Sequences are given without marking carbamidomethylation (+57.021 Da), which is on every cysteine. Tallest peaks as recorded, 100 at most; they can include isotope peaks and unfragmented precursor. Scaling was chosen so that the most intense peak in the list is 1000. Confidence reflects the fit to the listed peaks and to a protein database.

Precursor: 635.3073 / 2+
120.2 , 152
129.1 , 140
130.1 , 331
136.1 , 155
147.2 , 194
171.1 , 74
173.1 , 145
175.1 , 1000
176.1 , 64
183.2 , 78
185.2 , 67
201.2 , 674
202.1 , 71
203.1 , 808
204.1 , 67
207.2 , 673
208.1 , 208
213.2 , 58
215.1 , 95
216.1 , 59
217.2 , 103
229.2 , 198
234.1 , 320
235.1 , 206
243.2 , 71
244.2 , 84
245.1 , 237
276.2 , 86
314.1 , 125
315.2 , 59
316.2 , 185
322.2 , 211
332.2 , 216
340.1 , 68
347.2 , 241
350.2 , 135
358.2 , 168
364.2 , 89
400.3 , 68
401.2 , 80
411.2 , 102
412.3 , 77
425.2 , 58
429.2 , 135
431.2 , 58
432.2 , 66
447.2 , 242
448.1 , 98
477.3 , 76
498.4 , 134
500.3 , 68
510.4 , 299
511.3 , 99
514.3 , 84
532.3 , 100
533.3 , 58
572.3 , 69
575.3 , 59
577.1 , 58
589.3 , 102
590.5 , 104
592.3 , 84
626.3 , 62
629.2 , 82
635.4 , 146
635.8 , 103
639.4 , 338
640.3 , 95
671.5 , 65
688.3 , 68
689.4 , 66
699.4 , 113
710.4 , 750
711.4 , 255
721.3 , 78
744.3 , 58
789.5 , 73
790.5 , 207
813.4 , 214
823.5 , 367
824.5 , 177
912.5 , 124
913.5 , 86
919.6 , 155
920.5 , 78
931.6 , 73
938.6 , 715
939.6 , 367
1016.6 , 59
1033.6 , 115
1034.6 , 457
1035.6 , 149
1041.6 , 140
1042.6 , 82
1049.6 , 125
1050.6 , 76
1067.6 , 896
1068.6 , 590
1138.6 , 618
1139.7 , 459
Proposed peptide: MAEDLAEYLSK (99%)
Mods: none
Calculated monoisotopic mass: 1268.5959 Da
Precursor mass error: +3.3 ppm
Explained intensity: 55%
Bonds covered: 10 of 10
Protein's organism: Nitrosopumilus maritimus
Ion assignments: y1-H2O+ at 129.1 | y1-NH3+ at 130.1 | Y immonium at 136.1 | y1+ at 147.2 | a2+ at 175.1 | b2-H2O+ at 185.2 | b2+ at 203.1 | y2-NH3+ at 217.2 | y2+ at 234.1 | b3-H2O+ at 314.1 | b3+ at 332.2 | y3+ at 347.2 | b4-H2O+ at 429.2 | b4+ at 447.2 | b4+ isotope at 448.1 | y4+ at 510.4 | y4+ isotope at 511.3 | a5+ at 532.3 | prec-H2O++ at 626.3 | y5+ at 639.4 | y5+ isotope at 640.3 | y6+ at 710.4 | y6+ isotope at 711.4 | y7+ at 823.5 | y7+ isotope at 824.5 | y8+ at 938.6 | y8+ isotope at 939.6 | y9-H2O+ at 1049.6 | y9+ at 1067.6 | y9+ isotope at 1068.6 | y10+ at 1138.6 | y10+ isotope at 1139.7

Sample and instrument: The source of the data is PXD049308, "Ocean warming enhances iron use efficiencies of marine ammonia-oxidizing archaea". In terms of species, the sample is from Nitrosopumilus maritimus SCM1. Experimental condition: strain: SCM1; material: whole cells; medium: trace metal clean medium with 1 mM ammonia. Cleaved with trypsin. The experiment used Orbitrap Fusion as its mass spectrometer. Fragment m/z values are accurate only to about 0.5.